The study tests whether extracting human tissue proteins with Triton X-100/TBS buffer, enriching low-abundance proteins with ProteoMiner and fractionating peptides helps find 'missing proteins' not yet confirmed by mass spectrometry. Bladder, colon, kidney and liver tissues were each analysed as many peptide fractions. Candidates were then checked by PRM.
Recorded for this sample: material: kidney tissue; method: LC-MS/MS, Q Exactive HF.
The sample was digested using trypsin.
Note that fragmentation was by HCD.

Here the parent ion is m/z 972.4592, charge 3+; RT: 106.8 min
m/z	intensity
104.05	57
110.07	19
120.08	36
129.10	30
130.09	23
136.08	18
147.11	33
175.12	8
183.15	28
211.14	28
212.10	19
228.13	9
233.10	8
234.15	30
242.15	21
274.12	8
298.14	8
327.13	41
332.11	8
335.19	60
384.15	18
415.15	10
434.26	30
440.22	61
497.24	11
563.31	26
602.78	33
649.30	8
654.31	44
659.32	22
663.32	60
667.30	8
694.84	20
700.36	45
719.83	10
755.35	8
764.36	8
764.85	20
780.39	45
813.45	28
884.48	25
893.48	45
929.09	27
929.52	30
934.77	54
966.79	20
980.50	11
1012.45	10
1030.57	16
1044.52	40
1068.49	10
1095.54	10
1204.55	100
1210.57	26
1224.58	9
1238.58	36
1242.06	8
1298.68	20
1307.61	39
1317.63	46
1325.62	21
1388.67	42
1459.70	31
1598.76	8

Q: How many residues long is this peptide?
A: 28 residues.

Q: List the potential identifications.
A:
1) LPGGN(+0.98)GPSVLSDETMAAIC(+57.02)C(+57.02)ALHEVTSK (confidence 0.95)

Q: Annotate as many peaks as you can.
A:
104.05: imm(M)
110.07: imm(H)
129.10: y1-H2O
130.09: y1-NH3
147.11: y1
183.15: a2
211.14: b2
212.10: int PGG
233.10: int TM
234.15: y2
274.12: int IC(+57.02)
327.13: int PGGN(+0.98)
332.11: int SDE
335.19: y3
384.15: int PGGN(+0.98)G
434.26: y4
440.22: b5
497.24: b6
563.31: y5
602.78: y10++
659.32: y11++
663.32: b8-H2O
694.84: y12++
700.36: y6
780.39: b9
813.45: y7
884.48: y8
893.48: b10
934.77: y27+++
966.79: parent-NH3+++
980.50: b11
1044.52: y9
1068.49: y19++
1095.54: b12
1204.55: y10
1224.58: b13
1238.58: y23++
1307.61: b14-H2O
1317.63: y11
1325.62: b14
1388.67: y12
1459.70: y13